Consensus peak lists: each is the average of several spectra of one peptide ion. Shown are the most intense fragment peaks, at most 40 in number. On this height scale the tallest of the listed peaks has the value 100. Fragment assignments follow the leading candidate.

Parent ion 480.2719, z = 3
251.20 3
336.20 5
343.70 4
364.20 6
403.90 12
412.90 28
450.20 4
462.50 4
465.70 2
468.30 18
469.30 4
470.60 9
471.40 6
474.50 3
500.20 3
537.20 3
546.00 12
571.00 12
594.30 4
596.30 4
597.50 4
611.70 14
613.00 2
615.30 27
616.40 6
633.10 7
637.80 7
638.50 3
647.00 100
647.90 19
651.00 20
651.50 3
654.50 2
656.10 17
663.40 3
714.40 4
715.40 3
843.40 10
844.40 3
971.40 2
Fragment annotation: 468.30 = y4; 596.30 = y5; 412.90 = y7²⁺; 470.60 = y8²⁺; 613.00 = y10²⁺; 663.40 = y11²⁺; 500.20 = b4; 615.30 = b5; 714.40 = b6; 843.40 = b7; 971.40 = b8; 611.70 = b10²⁺; 647.00 = b11²⁺; 450.20 = y4-H2O; 403.90 = y7-H2O²⁺; 546.00 = b9-H2O²⁺; 469.30 = y4 M+1; 616.40 = b5 M+1; 844.40 = b7 M+1
Top hit: LTREDVEKHLAK 0.99
Modifications: none | Calculated monoisotopic mass: 1437.7940 Da | Protein match: Dihydrolipoyllysine-residue succinyltransferase component of 2-oxoglutarate dehydrogenase complex (sucB, P0AFG6) | Residues: 141-152 | Organism: Escherichia coli

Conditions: Biological source: Escherichia coli. The technique used to fragment the peptides was CID. Fragment masses are of low resolution, good to about 0.5 m/z.